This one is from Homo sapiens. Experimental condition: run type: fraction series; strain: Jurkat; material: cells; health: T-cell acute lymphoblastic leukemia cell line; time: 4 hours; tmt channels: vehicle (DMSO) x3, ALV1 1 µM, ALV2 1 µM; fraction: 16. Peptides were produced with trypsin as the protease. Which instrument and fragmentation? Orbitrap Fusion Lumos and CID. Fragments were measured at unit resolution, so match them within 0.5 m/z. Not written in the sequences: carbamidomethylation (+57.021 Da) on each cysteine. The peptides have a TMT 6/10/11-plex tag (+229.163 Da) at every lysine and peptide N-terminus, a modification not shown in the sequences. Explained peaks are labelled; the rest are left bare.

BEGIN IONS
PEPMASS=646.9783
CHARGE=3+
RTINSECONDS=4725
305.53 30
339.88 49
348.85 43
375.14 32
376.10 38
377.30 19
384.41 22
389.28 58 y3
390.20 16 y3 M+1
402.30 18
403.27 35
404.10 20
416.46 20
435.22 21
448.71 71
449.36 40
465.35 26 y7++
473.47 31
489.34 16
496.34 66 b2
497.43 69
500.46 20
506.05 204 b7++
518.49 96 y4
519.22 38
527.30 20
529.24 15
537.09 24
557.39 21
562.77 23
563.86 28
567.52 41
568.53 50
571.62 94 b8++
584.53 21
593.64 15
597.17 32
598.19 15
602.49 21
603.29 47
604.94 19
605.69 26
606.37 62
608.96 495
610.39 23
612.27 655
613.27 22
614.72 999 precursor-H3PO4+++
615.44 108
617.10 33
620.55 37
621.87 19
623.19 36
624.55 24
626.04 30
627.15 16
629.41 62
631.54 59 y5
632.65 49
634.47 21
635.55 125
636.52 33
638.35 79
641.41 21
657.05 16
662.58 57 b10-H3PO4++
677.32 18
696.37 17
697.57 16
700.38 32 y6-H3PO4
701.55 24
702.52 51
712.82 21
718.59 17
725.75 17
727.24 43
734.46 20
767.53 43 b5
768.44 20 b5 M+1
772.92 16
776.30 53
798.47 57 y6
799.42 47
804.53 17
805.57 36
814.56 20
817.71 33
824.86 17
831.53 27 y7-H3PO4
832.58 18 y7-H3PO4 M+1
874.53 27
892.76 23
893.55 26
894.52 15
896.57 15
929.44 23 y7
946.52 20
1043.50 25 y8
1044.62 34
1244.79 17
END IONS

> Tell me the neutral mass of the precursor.
Neutral mass: 1937.913 Da; formula: (m/z − 1.00728) × 3.

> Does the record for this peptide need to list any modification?
Yes, record phosphorylation on S9.

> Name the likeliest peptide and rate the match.
EHISAENMS[Phospho]LETLR
How sure: good

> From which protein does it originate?
DNA repair protein XRCC4 (XRCC4, Q13426), residues 312 to 325.